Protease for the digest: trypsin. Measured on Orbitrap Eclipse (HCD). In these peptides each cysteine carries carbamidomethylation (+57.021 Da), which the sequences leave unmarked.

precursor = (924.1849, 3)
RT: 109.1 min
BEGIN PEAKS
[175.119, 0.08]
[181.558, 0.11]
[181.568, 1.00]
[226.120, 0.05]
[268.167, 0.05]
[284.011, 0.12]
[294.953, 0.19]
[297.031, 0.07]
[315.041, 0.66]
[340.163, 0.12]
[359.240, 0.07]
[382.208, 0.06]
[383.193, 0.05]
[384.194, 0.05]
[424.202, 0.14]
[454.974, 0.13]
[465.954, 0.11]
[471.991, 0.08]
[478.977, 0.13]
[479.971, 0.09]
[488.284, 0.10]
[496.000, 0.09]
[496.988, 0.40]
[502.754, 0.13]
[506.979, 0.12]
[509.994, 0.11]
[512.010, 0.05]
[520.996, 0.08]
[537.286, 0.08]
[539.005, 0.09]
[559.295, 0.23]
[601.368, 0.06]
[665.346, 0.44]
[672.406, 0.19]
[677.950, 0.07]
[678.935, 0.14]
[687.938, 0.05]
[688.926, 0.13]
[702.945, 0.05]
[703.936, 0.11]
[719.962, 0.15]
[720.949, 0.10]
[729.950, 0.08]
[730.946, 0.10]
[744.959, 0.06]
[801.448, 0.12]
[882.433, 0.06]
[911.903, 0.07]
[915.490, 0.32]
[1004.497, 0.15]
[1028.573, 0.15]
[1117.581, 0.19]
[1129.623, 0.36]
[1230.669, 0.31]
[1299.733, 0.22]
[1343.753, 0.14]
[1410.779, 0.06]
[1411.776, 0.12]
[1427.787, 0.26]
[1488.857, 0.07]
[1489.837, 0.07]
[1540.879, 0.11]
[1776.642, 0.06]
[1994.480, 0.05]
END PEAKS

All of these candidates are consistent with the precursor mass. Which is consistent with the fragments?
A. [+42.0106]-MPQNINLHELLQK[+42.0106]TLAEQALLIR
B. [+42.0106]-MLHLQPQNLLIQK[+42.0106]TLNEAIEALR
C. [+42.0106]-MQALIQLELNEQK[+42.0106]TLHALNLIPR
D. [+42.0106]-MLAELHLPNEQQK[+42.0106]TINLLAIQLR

B; [+42.0106]-MLHLQPQNLLIQK[+42.0106]TLNEAIEALR.

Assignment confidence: near certain
Peak assignments: y(1) = 175.12, internal QP = 226.12, internal PQN = 340.16, y(3) = 359.24, b(3) = 424.20, y(4) = 488.28, b(8)^2 = 502.75, b(4) = 537.29, b(9)^2 = 559.30, y(5) = 601.37, b(5) = 665.35, y(6) = 672.41, y(7) = 801.45, y(8) = 915.49, b(8) = 1004.50, y(9) = 1028.57, b(9) = 1117.58, y(10) = 1129.62, b(10) = 1230.67, y(11) = 1299.73, b(11) = 1343.75, y(12) = 1427.79, y(13) = 1540.88